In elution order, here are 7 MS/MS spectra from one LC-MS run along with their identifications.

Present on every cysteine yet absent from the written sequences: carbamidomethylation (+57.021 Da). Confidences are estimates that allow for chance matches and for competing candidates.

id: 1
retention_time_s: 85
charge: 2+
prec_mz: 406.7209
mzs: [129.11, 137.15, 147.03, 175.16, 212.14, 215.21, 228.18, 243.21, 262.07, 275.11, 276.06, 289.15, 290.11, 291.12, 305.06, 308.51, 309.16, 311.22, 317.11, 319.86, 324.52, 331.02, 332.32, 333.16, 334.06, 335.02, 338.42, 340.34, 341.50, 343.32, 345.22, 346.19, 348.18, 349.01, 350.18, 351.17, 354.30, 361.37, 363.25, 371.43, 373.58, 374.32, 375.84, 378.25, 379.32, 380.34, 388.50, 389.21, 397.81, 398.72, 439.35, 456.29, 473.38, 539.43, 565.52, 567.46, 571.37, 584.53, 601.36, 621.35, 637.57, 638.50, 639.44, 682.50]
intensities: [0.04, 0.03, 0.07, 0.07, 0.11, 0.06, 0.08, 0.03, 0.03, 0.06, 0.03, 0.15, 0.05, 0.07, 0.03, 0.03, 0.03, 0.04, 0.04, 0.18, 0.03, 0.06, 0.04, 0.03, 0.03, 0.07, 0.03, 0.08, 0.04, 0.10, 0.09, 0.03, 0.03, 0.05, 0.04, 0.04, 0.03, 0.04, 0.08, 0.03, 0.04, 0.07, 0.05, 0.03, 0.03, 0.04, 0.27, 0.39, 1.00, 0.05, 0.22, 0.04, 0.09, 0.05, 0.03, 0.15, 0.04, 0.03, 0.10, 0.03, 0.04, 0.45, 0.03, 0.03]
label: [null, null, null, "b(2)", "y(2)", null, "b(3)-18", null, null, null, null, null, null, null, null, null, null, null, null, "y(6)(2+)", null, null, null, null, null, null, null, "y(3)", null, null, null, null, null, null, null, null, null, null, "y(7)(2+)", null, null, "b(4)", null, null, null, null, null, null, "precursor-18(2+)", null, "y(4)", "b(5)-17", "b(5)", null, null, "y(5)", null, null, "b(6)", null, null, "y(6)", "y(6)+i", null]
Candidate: SSAQVQGK[Label:13C(6)15N(2)]
Confidence: 99%
Other contenders: none in contention
PTMs: a heavy SILAC label on K8
Elemental formula: C26[13C]6H57N9[15N]2O13
Monoisotopic mass: 811.4279 Da
From protein: Elongation factor G (fusA, A6QEJ9)
Location: 488-495
Precursor neutral mass: 811.427 Da
Order not fixed by the main ion series: G7-K8

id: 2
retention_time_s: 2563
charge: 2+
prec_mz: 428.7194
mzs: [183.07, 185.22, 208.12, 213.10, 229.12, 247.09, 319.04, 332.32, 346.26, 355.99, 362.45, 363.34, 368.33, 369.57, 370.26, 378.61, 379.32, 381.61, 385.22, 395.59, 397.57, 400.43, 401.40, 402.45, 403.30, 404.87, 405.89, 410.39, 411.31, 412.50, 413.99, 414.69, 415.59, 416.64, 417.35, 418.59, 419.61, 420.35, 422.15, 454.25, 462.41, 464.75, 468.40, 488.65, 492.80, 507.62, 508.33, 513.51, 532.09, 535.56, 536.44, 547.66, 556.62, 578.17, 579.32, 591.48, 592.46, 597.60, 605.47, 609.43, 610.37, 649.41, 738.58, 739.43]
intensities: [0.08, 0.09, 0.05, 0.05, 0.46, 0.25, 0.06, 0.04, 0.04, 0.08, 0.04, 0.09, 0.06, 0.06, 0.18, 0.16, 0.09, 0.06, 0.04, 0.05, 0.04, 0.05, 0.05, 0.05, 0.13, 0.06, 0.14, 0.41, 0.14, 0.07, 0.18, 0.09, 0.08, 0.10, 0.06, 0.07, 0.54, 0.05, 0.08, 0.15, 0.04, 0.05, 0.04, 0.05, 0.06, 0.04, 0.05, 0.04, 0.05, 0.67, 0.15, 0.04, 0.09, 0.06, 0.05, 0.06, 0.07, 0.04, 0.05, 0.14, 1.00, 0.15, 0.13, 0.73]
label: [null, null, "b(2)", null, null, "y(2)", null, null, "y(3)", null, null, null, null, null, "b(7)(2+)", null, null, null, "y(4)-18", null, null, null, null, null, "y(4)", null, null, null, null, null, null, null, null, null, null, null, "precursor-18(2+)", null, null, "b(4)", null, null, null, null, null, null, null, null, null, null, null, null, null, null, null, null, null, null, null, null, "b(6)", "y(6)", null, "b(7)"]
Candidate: AK[Label:13C(6)15N(2)]DMGVEV
Confidence: 99%
Other contenders: none in contention
PTMs: a heavy SILAC label on K2
Elemental formula: C29[13C]6H61N7[15N]2O13S
Monoisotopic mass: 855.4252 Da
From protein: ATP synthase subunit beta (atpD, A6QIU7)
Location: 463-470
Precursor neutral mass: 855.424 Da
Order not fixed by the main ion series: A1-K2, D3-M4

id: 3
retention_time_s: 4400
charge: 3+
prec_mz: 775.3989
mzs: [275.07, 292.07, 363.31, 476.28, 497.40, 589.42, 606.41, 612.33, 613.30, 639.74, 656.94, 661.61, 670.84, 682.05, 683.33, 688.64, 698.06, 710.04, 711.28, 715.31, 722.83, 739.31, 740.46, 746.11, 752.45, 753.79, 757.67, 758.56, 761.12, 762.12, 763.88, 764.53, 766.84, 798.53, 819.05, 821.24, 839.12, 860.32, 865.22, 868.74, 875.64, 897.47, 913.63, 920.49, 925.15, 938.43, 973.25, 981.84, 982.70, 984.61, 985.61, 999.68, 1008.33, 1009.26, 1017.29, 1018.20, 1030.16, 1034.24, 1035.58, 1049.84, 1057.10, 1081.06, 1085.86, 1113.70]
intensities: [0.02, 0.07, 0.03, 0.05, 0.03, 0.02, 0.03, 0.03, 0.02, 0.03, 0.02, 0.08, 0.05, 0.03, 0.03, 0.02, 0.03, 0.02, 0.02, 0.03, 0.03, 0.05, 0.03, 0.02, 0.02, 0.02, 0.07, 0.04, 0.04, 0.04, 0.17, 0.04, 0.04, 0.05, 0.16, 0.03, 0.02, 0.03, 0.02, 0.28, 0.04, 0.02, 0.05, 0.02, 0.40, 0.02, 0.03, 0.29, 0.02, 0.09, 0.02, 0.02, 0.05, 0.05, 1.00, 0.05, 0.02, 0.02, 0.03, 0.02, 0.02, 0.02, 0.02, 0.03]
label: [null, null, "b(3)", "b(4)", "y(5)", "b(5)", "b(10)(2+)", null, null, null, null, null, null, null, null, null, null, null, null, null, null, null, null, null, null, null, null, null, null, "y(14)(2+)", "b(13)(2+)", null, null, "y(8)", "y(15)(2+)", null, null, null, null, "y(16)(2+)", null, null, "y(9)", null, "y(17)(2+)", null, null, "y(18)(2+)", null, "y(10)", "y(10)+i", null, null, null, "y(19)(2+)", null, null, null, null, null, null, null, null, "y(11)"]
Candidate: YQALLVNR[Label:13C(6)15N(4)]NEEADDSVTIAGK[Label:13C(6)15N(2)]
Confidence: 99%
Other contenders: none in contention
PTMs: a heavy SILAC label on R8 and a heavy SILAC label on K21
Elemental formula: C86[13C]12H160N22[15N]6O36
Monoisotopic mass: 2323.1775 Da
From protein: Diaminopimelate decarboxylase (lysA, A0A0H3KCP4)
Location: 327-347
Precursor neutral mass: 2323.175 Da
Order not fixed by the main ion series: Y1-Q2, R8-E10, D14-V16, T17-K21

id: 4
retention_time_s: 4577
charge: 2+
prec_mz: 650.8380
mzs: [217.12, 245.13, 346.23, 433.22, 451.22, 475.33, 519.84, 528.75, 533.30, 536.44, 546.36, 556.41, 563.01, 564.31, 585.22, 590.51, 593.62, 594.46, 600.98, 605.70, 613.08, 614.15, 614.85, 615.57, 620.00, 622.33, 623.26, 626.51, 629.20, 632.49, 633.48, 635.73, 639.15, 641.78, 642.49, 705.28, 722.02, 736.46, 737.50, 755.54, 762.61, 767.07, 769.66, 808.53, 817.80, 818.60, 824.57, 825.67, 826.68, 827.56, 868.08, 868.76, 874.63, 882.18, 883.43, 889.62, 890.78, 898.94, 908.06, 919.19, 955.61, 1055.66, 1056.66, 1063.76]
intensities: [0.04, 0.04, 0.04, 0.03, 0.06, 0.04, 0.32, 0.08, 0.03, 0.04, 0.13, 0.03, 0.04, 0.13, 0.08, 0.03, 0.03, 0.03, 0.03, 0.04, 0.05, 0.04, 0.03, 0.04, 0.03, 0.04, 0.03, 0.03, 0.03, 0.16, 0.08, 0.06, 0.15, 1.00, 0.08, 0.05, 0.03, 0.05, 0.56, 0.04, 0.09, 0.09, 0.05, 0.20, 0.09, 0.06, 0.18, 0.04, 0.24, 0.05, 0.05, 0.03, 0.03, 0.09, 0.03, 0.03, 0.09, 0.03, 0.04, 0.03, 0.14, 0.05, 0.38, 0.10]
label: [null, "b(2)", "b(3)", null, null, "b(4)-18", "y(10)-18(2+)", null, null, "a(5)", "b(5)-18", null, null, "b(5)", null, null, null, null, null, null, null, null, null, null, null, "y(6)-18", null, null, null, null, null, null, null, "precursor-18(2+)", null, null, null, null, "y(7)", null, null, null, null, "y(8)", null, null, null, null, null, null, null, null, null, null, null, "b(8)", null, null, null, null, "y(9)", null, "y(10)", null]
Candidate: IMTFAPEVEGAK[Label:13C(6)15N(2)]
Confidence: 99%
Other contenders: none in contention
PTMs: a heavy SILAC label on K12
Elemental formula: C52[13C]6H93N11[15N]2O18S
Monoisotopic mass: 1299.6624 Da
From protein: N-acetylglucosamine-6-phosphate deacetylase (nagA, A0A0H3K7G5)
Location: 178-189
Precursor neutral mass: 1299.661 Da
Order not fixed by the main ion series: I1-M2, P6-V8, E9-K12

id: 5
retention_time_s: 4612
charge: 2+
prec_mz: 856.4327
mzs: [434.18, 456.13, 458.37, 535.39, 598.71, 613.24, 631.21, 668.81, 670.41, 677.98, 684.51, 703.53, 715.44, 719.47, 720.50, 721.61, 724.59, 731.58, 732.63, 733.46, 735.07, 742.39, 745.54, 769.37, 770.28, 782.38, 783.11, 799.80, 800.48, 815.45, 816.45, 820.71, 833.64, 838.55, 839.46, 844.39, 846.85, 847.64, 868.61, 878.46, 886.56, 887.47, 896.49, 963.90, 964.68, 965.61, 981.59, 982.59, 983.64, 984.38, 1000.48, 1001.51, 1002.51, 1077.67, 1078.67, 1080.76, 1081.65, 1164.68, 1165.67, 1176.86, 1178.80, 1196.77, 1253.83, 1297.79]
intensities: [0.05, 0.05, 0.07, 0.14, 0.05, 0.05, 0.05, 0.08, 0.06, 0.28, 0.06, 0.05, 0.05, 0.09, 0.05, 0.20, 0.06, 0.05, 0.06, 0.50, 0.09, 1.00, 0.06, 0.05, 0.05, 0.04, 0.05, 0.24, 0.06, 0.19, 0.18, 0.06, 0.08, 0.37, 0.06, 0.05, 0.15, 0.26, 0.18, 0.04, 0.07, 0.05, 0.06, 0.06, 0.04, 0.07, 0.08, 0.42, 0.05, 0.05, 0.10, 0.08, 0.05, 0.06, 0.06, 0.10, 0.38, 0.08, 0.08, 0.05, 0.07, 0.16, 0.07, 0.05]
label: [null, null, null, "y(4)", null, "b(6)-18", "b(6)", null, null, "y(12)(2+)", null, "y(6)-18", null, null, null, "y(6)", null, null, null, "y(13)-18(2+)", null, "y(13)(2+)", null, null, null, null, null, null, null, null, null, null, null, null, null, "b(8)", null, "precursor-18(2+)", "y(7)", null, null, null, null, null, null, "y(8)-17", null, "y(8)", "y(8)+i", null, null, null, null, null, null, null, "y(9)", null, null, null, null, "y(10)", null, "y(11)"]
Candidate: IDEGTDVNFGELTR[Label:13C(6)15N(4)]K[Label:13C(6)15N(2)]
Confidence: 99%
Other contenders: none in contention
PTMs: a heavy SILAC label on R14 and a heavy SILAC label on K15
Elemental formula: C60[13C]12H116N14[15N]6O27
Monoisotopic mass: 1710.8543 Da
From protein: Probable malate:quinone oxidoreductase 2 (mqo2, P65424)
Location: 176-190
Precursor neutral mass: 1710.851 Da
Order not fixed by the main ion series: I1-D2, G10-E11, L12-K15

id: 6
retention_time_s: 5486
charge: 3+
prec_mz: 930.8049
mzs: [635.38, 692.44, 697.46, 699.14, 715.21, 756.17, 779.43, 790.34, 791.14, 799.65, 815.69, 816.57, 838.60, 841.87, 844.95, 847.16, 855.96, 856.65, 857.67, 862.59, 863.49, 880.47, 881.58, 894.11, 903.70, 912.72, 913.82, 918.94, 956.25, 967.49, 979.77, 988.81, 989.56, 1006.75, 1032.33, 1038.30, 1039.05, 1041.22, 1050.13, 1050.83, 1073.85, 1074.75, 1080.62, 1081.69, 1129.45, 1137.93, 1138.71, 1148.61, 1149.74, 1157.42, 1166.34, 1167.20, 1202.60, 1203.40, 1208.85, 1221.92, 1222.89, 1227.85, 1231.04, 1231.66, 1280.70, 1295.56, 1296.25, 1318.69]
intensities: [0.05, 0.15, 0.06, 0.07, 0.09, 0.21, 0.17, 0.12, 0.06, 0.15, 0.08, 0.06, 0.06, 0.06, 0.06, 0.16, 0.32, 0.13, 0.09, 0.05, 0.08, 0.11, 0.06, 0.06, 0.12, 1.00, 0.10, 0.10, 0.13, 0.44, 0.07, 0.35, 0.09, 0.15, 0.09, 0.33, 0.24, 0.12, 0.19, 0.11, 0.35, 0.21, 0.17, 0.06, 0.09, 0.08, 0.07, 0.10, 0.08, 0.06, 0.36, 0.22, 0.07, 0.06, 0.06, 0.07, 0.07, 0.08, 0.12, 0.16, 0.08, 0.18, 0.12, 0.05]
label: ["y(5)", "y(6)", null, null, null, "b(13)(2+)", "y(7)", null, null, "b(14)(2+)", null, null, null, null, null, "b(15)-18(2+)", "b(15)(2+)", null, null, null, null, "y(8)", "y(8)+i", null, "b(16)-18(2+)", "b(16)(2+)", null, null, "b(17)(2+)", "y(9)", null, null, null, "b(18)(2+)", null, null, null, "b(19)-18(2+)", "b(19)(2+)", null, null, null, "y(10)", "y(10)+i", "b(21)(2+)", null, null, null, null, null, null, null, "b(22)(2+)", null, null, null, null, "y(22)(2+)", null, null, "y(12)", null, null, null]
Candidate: SK[Label:13C(6)15N(2)]LHLNDLHDSEISLISTSGTFSDR[Label:13C(6)15N(4)]
Confidence: 99%
Other contenders: none in contention
PTMs: a heavy SILAC label on K2 and a heavy SILAC label on R25
Elemental formula: C106[13C]12H190N28[15N]6O43
Monoisotopic mass: 2789.3951 Da
From protein: UPF0355 protein SAV0387 (SAV0387, Q99WJ2)
Location: 36-60
Precursor neutral mass: 2789.393 Da
Order not fixed by the main ion series: S1-L3, H4-I13, S23-R25

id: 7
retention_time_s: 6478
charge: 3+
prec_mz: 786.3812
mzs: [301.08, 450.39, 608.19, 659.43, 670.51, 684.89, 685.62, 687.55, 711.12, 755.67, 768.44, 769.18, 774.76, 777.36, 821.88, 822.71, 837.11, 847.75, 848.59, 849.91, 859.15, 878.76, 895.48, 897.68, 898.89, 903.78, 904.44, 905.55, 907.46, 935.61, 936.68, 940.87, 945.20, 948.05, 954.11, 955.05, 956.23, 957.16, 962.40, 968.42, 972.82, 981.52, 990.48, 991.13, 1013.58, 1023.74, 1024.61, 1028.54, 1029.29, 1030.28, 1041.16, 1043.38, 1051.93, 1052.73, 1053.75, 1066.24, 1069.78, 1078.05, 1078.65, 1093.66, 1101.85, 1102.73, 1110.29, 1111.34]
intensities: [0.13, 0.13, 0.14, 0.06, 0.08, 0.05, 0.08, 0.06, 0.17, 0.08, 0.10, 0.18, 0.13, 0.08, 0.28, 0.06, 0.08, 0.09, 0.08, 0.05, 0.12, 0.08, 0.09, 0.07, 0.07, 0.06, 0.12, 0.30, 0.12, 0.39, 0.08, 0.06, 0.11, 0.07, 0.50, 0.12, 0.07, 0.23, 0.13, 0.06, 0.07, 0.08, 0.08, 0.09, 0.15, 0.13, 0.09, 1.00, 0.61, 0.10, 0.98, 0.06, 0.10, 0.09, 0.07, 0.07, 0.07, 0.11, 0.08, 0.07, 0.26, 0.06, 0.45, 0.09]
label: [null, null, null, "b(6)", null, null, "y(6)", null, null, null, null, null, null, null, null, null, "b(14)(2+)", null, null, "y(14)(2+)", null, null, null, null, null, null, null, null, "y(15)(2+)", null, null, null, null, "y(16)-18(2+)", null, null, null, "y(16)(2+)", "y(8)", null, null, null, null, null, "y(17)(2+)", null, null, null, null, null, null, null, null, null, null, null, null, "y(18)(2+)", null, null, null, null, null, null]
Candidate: AMEIVDNDK[Label:13C(6)15N(2)]ELENYMTQAVK[Label:13C(6)15N(2)]
Confidence: 99%
Other contenders: none in contention
PTMs: a heavy SILAC label on K9 and a heavy SILAC label on K20
Elemental formula: C87[13C]12H161N21[15N]4O36S2
Monoisotopic mass: 2356.1261 Da
From protein: Carbamoyl phosphate synthase large chain (carB, A6QGA4)
Location: 716-735
Precursor neutral mass: 2356.122 Da
Order not fixed by the main ion series: A1-M2, N7-E12, N13-Y14, M15-K20

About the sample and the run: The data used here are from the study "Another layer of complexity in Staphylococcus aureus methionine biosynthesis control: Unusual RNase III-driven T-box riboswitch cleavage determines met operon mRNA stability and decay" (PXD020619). Source species: Staphylococcus aureus subsp. aureus str. Newman. Digested with trypsin. Fragmentation used: CID. Fragment tolerance: 0.5 m/z.